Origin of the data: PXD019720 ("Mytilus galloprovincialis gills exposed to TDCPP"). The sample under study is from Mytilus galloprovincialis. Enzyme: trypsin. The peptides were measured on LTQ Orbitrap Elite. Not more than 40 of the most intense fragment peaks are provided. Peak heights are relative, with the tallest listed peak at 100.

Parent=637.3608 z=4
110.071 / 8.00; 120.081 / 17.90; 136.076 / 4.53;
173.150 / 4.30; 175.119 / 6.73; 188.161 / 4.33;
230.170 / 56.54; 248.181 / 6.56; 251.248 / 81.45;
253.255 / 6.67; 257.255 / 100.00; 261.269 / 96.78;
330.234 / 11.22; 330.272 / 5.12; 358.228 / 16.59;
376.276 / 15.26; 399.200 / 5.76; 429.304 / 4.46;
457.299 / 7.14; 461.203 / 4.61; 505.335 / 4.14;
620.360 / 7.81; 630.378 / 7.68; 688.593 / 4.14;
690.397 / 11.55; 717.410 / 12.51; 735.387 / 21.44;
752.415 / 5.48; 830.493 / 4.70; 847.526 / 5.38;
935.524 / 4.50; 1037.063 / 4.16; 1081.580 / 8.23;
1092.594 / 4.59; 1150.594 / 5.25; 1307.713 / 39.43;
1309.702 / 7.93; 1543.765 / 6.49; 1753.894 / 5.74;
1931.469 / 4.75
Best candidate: [TMT6plex]-QVYDK[TMT6plex]FPTFDLSDRK[TMT6plex] [near certain]
Modifications: a TMT 6/10/11-plex tag on the N-terminus, a TMT 6/10/11-plex tag on K5 and a TMT 6/10/11-plex tag on K15
Molecular formula: C109[13C]12H187N24[15N]3O32
Calculated mass: 2545.4149 Da
Precursor mass error: -0.3 ppm
Bond coverage: 7 of 14
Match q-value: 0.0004
Source protein: Protein DEK (MGAL_10B037649, A0A8B6DCF7)
Residues: 447-461
Organism: Mytilus galloprovincialis
Residues the ladder does not order: K5-F6, P7-D10, L11-R14
Fragment assignments: 376.276 y1, 847.526 y5, 1307.713 y9, 358.228 b1, 457.299 b2, 620.360 b3, 735.387 b4, 630.378 y3-NH3, 717.410 y4-NH3, 830.493 y5-NH3, 1092.594 y7-NH3, 1037.063 y13-NH3++, 330.234 a1, 429.304 a2, 461.203 int(PTFD), 120.081 imm(F), 136.076 imm(Y), 230.170 intact tag